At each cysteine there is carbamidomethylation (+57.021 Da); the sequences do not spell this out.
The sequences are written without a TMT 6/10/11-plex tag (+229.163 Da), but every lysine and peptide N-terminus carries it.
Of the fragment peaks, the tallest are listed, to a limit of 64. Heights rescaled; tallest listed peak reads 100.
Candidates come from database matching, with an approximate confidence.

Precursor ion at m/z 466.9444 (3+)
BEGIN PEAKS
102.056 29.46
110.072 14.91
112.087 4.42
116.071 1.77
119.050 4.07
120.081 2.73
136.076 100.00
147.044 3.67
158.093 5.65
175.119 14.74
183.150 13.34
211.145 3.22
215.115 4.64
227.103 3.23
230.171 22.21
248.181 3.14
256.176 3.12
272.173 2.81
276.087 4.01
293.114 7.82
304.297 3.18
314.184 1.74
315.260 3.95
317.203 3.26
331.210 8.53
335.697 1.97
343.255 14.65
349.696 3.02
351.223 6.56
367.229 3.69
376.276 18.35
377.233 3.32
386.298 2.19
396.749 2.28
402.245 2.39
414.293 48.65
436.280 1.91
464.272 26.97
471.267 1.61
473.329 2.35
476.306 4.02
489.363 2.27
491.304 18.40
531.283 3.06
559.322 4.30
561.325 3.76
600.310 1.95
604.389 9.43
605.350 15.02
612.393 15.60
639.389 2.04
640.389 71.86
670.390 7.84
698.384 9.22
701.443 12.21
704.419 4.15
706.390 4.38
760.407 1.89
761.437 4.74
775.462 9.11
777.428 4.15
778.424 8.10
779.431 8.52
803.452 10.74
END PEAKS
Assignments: 376.276 y1, 491.304 y2, 604.389 y3, 701.443 y4, 351.223 y4 2+, 317.203 b1, 464.272 b2, 561.325 b3, 698.384 b4, 349.696 b4 2+, 777.428 b5-H2O, 436.280 a2, 670.390 a4, 110.072 immonium H, 120.081 immonium F, 230.171 intact tag
Possible peptides:
  SFPHPIDK: 0.99
Chemical formula: C60[13C]8H105N13[15N]2O16; Calculated mass: 1397.8073 Da; Mass error: +2.9 ppm; Matched intensity: 26%; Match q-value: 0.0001; Organism: Rattus norvegicus; Measured neutral mass: 1397.811 Da; Order not fixed by the main ion series: none

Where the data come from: Sample: Rattus norvegicus. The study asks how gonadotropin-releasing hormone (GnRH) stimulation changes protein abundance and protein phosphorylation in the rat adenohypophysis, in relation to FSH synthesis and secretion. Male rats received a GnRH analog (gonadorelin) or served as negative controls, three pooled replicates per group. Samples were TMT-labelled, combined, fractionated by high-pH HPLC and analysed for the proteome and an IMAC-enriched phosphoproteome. Experimental condition: material: adenohypophysis; multiplexed conditions: negative control and GnRH (gonadorelin) treated. Protease used: trypsin. Acquisition: HCD on Q Exactive HF.